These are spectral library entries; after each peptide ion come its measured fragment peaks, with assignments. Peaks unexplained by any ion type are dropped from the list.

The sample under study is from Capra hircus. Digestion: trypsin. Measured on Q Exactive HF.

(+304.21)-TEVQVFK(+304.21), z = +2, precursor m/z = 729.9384
[305.21:0.433] (cleaved tag)
[406.26:0.367] (b1)
[451.32:1.000] (y1)
[535.30:0.887] (b2)
[598.38:0.368] (y2)
[606.38:0.207] (a3)
[634.37:0.585] (b3)
[762.43:0.959] (b4)
[861.50:0.351] (b5)
Estimated confidence: 99%

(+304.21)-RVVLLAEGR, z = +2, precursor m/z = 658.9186
[102.05:0.180] (imm. E)
[112.09:0.243] (imm. R-NH3)
[158.09:0.337] (y1-NH3)
[175.12:0.617] (y1)
[215.11:0.197] (y2-NH3)
[232.14:0.814] (y2)
[386.77:0.170] (b4(2+))
[443.31:0.289] (b5(2+))
[461.31:0.141] (b1)
[478.83:0.176] (b6(2+))
[543.35:0.314] (b7(2+))
[642.42:0.217] (b3-NH3)
[650.40:1.000] (precursor-NH3(2+))
[755.50:0.227] (b4-NH3)
[757.46:0.193] (y7)
[772.53:0.201] (b4)
[856.53:0.326] (y8)
[885.62:0.183] (b5)
[956.66:0.141] (b6)
[1057.71:0.283] (a7)
[1085.70:0.302] (b7)
Estimated confidence: 99%

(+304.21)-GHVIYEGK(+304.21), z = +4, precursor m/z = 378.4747
[102.05:0.335] (imm. E)
[110.07:0.430] (imm. H)
[136.08:0.787] (imm. Y)
[250.15:1.000] (b2(2+))
[299.68:0.750] (b3(2+))
[305.21:0.066] (cleaved tag)
[356.22:0.218] (b4(2+))
[362.23:0.374] (b1)
[451.32:0.093] (y1)
[471.29:0.205] (a2)
[499.29:0.796] (b2)
[508.34:0.102] (y2)
[570.36:0.081] (a3)
[598.35:0.185] (b3)
[711.45:0.051] (b4)
Estimated confidence: 98%

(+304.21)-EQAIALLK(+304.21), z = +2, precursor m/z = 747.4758
[101.07:0.125] (imm. Q)
[305.21:0.189] (cleaved tag)
[406.26:0.143] (a1)
[434.25:0.799] (b1)
[451.32:0.593] (y1)
[534.32:0.132] (a2)
[562.31:0.608] (b2)
[564.40:0.217] (y2)
[605.36:0.235] (a3)
[633.35:1.000] (b3)
[677.49:0.144] (y3)
[817.47:0.854] (b5)
[861.60:0.095] (y5)
[930.55:0.447] (b6)
[1043.63:0.196] (b7)
Estimated confidence: 98%